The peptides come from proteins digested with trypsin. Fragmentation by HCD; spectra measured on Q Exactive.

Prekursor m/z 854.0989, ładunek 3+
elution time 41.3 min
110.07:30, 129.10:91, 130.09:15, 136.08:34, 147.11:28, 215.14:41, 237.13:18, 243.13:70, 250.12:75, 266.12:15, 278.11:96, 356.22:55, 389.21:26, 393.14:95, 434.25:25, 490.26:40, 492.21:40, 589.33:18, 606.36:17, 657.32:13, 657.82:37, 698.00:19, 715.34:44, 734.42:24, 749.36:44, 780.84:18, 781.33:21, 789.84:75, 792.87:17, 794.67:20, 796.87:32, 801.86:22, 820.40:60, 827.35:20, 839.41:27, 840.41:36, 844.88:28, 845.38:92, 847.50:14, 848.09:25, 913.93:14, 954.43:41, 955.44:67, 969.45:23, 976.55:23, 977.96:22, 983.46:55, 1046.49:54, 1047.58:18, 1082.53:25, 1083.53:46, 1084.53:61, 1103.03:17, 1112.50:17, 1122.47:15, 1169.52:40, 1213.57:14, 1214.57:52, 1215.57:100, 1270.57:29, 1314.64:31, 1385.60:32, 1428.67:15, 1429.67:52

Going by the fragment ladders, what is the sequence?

Given a precursor m/z of 854.0989 and a charge of 3+, the neutral mass equals 2559.275 Da.

y series, read from the C-terminus, starting from water plus a proton (19.018):
y1 147.11: +128.09 = K
y 389.21: +242.10 = possibly N + Q (order not shown)
y 490.26: +101.05 = T
y 589.33: +99.07 = V
y 749.36: +160.03 = C(+57.02)
y 820.40: +71.04 = A
y 983.46: +163.06 = Y
y 1112.50: +129.04 = E
y 1169.52: +57.02 = G
y 1270.57: +101.05 = T
y 1385.60: +115.03 = D
From the last y ion to the whole peptide (MH+): 1174.68 = an open gap

b ladder, read from the N-terminal end, beginning with a proton (1.007):
b2 243.13: +242.12 = possibly E + L/I, or K + N (order not shown)
b3 356.22: +113.09 = L/I
b5 606.36: +250.14 = possibly H + L/I (order not shown)
b6 734.42: +128.06 = Q
b7 847.50: +113.08 = L/I
b8 976.55: +129.05 = E
b9 1047.58: +71.03 = A

Joining the ladders at b 1047.58 and y 1385.60: 128.11 = K

Putting the steps together: <242.12>L<250.14>QLEAKDTGEYAC(cam)VT<242.10>K. This is not a full sequence. Leu and Ile weigh the same, so both are written L.

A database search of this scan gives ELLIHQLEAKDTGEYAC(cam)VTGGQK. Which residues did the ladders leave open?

242.12: EL, 242.127 by calculation
250.14: IH, 250.143 by calculation
242.10: GGQ, 242.102 by calculation
Its calculated mass is 2559.264 Da, and the precursor gives 2559.275.

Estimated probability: 99%
Peak labels: 110.07 H immonium | 129.10 y1-H2O | 130.09 y1-NH3 | 136.08 Y immonium | 147.11 y1 | 215.14 a2 | 243.13 b2 | 356.22 b3 | 389.21 y4 | 490.26 y5 | 589.33 y6 | 606.36 b5 | 734.42 b6 | 749.36 y7 | 792.87 y15 2+ | 820.40 y8 | 847.50 b7 | 848.09 precursor-H2O 3+ | 913.93 y17 2+ | 969.45 y18-NH3 2+ | 976.55 b8 | 977.96 y18 2+ | 983.46 y9 | 1046.49 y19 2+ | 1047.58 b9 | 1103.03 y20 2+ | 1112.50 y10 | 1169.52 y11 | 1270.57 y12 | 1385.60 y13